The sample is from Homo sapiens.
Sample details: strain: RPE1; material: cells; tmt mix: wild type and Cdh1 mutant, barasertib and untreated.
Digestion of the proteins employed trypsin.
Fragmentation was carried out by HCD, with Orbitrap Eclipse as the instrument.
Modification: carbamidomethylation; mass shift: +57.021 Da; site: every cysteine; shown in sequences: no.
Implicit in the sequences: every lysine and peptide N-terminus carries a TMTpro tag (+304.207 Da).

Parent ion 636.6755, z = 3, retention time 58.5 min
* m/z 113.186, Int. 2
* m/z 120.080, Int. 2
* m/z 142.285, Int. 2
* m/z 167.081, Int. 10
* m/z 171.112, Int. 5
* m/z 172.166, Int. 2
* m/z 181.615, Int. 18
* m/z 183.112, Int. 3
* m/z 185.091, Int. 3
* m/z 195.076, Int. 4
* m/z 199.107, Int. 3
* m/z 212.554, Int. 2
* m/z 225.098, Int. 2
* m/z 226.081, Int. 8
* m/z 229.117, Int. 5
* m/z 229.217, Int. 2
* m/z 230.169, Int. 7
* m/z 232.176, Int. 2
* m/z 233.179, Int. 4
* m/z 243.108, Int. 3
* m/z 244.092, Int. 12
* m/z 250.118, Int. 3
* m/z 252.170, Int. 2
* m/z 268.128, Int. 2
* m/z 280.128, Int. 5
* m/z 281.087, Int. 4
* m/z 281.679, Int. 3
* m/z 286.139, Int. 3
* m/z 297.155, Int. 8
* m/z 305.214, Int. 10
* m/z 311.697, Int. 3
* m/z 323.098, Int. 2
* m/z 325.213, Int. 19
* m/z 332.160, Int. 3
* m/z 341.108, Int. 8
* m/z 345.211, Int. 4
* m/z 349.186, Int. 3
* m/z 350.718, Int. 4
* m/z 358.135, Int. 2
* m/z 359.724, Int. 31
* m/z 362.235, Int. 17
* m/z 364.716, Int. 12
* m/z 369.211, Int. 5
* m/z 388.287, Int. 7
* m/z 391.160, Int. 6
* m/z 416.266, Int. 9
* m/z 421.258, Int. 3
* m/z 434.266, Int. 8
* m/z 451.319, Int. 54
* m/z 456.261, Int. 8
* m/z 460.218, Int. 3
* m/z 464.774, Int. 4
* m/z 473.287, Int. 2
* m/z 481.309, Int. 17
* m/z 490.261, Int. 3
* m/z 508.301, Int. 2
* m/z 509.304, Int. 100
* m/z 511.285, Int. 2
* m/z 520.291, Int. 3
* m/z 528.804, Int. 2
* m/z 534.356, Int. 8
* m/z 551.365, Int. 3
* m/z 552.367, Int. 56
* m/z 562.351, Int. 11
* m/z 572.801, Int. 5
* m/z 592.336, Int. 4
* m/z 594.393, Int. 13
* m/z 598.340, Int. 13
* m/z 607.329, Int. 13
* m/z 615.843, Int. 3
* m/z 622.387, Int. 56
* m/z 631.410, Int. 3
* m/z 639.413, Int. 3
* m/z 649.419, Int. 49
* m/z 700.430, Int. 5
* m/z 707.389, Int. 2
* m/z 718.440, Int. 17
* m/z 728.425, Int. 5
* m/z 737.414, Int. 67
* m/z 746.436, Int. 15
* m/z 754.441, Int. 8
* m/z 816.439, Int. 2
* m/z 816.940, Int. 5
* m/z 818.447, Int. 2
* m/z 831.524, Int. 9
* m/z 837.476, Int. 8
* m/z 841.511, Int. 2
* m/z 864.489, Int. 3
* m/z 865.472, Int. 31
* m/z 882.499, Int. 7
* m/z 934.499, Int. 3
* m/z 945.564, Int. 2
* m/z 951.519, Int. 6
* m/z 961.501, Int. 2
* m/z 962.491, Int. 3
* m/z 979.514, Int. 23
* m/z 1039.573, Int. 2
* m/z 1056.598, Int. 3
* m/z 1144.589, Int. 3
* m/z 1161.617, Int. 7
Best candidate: GFIDQNLS[Phospho]PTK
ID confidence: 99%
Runners-up: nothing close
Mods: phosphorylation on S8
Calculated mass: 1907.0051 Da
Matched intensity: 68%
Backbone bonds with an ion: 9 of 10
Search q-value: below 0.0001
Source protein: Transcription factor Dp-2 (TFDP2, Q14188)
Observed mass: 1907.005 Da
Order not fixed by the main ion series: L7-S8
Marked peaks: y1+ at 451.319 | y2+ at 552.367 | y3+ at 649.419 | y3++ at 325.213 | b1+ at 362.235 | b2+ at 509.304 | b3+ at 622.387 | b4+ at 737.414 | b5+ at 865.472 | b6+ at 979.514 | y2-H2O+ at 534.356 | y3-H2O+ at 631.410 | y4-H3PO4+ at 718.440 | y4-H3PO4++ at 359.724 | y5-H3PO4+ at 831.524 | y5-H3PO4++ at 416.266 | y6-H3PO4+ at 945.564 | y6-H3PO4++ at 473.287 | b6-H2O+ at 961.501 | b6-NH3+ at 962.491 | b8-H3PO4+ at 1161.617 | a2+ at 481.309 | a3+ at 594.393 | a5+ at 837.476 | a6+ at 951.519 | int PT-CO at 171.112 | int PT at 199.107 | int ID at 229.117 | int QN at 243.108 | int DQ at 244.092 | int LS[Phospho] at 281.087 | int DQN at 358.135 | immonium F at 120.080 | whole tag at 305.214